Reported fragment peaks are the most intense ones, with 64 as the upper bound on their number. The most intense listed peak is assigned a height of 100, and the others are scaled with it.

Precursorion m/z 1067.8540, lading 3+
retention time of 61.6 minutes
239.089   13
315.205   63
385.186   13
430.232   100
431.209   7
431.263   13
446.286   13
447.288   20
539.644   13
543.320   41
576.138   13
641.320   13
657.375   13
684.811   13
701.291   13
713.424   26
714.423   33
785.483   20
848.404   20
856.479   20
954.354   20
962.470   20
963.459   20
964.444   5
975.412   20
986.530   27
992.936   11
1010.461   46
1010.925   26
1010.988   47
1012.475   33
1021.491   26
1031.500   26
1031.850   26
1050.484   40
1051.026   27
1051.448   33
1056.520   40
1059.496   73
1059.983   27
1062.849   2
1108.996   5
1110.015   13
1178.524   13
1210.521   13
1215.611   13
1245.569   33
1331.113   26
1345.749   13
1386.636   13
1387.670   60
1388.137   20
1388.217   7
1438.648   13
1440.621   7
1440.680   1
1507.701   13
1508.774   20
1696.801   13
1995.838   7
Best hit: VLANENSSFGYNAATGVYEDLMAAGIIDPAK (0.90)
Mods: none
Chemical formula: C141H217N35O48S
Theoretical neutral mass: 3200.5336 Da
Share of listed intensity explained: 22%
Bond coverage: 8 of 30
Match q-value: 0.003
Neutral mass: 3200.540 Da
Order taken from the database: V1-N6, S7-F9, G10-A14, T15-L21, M22-A24, G25-I26, P29-K31
Ion assignments:
239.089   13 (?)
315.205   63 (y3)
385.186   13 (?)
430.232   100 (y4)
431.209   7 (?)
431.263   13 (?)
446.286   13 (?)
447.288   20 (?)
539.644   13 (?)
543.320   41 (y5)
576.138   13 (?)
641.320   13 (b6)
657.375   13 (?)
684.811   13 (?)
701.291   13 (?)
713.424   26 (y7)
714.423   33 (?)
785.483   20 (?)
848.404   20 (?)
856.479   20 (?)
954.354   20 (?)
962.470   20 (b9)
963.459   20 (?)
964.444   5 (?)
975.412   20 (?)
986.530   27 (y10)
992.936   11 (?)
1010.461   46 (?)
1010.925   26 (?)
1010.988   47 (?)
1012.475   33 (?)
1021.491   26 (?)
1031.500   26 (?)
1031.850   26 (?)
1050.484   40 (?)
1051.026   27 (?)
1051.448   33 (?)
1056.520   40 (?)
1059.496   73 (?)
1059.983   27 (?)
1062.849   2 (?)
1108.996   5 (?)
1110.015   13 (?)
1178.524   13 (?)
1210.521   13 (?)
1215.611   13 (?)
1245.569   33 (?)
1331.113   26 (?)
1345.749   13 (?)
1386.636   13 (?)
1387.670   60 (?)
1388.137   20 (?)
1388.217   7 (?)
1438.648   13 (b14)
1440.621   7 (?)
1440.680   1 (?)
1507.701   13 (?)
1508.774   20 (?)
1696.801   13 (?)
1995.838   7 (?)

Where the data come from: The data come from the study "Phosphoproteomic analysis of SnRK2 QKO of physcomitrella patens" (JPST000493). Sample conditions: organism: Physcomitrella patens. Protease for the digest: trypsin. Analysis was carried out on TripleTOF 5600.